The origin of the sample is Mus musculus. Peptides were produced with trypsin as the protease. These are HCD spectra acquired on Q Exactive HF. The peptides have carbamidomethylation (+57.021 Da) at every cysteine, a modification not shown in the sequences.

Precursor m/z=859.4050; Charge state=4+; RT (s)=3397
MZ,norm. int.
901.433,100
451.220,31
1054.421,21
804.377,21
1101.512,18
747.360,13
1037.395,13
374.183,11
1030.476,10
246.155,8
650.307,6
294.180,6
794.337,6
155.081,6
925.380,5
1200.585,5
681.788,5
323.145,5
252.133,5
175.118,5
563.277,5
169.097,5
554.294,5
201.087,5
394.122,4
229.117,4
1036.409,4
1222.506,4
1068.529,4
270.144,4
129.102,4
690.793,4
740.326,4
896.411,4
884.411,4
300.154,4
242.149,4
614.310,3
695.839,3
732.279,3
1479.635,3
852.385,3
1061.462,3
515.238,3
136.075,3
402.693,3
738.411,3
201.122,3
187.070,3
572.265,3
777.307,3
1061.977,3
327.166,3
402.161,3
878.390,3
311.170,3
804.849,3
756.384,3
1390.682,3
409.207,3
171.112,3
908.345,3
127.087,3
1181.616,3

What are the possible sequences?
QGHPSTGEMEPATGVQLAGSGELVAEPGPSSTEAR
Chance of being right: 99%

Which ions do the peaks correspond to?
| m/z | ion |
|---|---|
| 127.087 | int PG-CO |
| 155.081 | int PG |
| 169.097 | int PA |
| 171.112 | int VA |
| 175.118 | y_1 |
| 187.070 | int GE |
| 201.087 | int AE |
| 242.149 | int QL |
| 246.155 | y_2 |
| 252.133 | int PGP |
| 270.144 | int PAT |
| 300.154 | int GEL |
| 323.145 | b_3 |
| 327.166 | int PATG |
| 374.183 | y_7 2+ |
| 402.693 | y_8 2+ |
| 451.220 | y_9 2+ |
| 554.294 | int PATGVQ |
| 563.277 | y_5 |
| 650.307 | y_6 |
| 681.788 | b_14-H2O 2+ |
| 690.793 | b_14 2+ |
| 740.326 | b_15 2+ |
| 747.360 | y_7 |
| 777.307 | b_8-NH3 |
| 794.337 | b_8 |
| 804.377 | y_8 |
| 852.385 | b_17-NH3 2+ |
| 884.411 | y_9-NH3 |
| 896.411 | b_18 2+ |
| 901.433 | y_9 |
| 908.345 | b_9-NH3 |
| 925.380 | b_9 |
| 1030.476 | y_10 |
| 1036.409 | b_10-H2O |
| 1037.395 | b_10-NH3 |
| 1054.421 | b_10 |
| 1101.512 | y_11 |
| 1200.585 | y_12 |
| 1222.506 | b_12 |
| 1479.635 | b_15 |

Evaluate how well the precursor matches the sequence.
m/z calculated: 859.4087. Resulting error: -4.3 ppm.